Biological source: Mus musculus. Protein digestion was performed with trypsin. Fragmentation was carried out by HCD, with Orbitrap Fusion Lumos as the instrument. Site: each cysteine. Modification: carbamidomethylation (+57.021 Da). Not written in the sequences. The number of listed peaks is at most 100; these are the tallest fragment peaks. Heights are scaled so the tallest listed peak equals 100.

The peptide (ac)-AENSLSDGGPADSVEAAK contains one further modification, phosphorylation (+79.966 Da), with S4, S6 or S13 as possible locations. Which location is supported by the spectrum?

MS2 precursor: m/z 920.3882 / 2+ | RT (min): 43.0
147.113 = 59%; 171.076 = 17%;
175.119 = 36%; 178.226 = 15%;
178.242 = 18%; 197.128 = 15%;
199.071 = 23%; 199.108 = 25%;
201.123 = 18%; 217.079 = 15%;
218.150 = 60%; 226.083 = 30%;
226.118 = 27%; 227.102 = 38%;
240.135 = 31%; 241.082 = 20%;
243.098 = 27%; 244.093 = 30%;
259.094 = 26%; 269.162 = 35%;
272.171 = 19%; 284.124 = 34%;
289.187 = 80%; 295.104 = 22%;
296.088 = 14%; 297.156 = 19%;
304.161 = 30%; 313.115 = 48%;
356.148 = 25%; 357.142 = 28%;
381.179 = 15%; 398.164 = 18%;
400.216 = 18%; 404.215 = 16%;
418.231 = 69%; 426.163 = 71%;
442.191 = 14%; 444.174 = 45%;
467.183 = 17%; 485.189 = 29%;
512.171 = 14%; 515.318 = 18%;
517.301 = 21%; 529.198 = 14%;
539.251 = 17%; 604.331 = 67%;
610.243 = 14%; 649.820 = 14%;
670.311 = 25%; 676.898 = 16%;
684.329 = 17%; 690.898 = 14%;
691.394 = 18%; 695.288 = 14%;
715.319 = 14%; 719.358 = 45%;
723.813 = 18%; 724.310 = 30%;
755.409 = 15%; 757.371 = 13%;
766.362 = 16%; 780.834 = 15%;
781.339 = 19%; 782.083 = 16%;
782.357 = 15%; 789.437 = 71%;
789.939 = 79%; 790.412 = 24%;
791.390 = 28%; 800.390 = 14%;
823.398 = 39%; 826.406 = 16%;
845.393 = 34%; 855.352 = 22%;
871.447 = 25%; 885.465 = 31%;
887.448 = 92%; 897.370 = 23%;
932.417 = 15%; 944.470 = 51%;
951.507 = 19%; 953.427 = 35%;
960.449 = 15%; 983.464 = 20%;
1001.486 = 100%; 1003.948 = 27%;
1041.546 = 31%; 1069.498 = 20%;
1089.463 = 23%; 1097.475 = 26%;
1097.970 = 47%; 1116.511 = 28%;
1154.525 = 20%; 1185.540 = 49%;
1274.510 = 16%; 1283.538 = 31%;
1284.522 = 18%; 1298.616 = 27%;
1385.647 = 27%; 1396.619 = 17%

S6 carries the modification: (ac)-AENSLS(ph)DGGPADSVEAAK. Evidence: b4 at 444.174, y13 at 1283.538 and y14 at 1396.619. Fits S6. Does not fit S4. Localization to S6 is in line with y6 at 604.331, y9 at 887.448 and y11 at 1001.486; localization to S13 is not.

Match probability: 99%
Fragment assignments: 147.113 (y1), 201.123 (y2-NH3), 218.150 (y2), 226.118 (internal-GPA), 243.098 (b2), 284.124 (internal-PAD), 289.187 (y3), 357.142 (b3), 400.216 (y4-H2O), 418.231 (y4), 426.163 (b4-H2O), 444.174 (b4), 517.301 (y5), 539.251 (b5-H2O), 604.331 (y6), 649.820 (y14-H3PO4++), 719.358 (y7), 855.352 (b9-H3PO4), 887.448 (y9), 944.470 (y10), 983.464 (y11-H2O), 1001.486 (y11), 1116.511 (y12), 1185.540 (y13-H3PO4), 1283.538 (y13), 1298.616 (y14-H3PO4), 1385.647 (y15-H3PO4), 1396.619 (y14)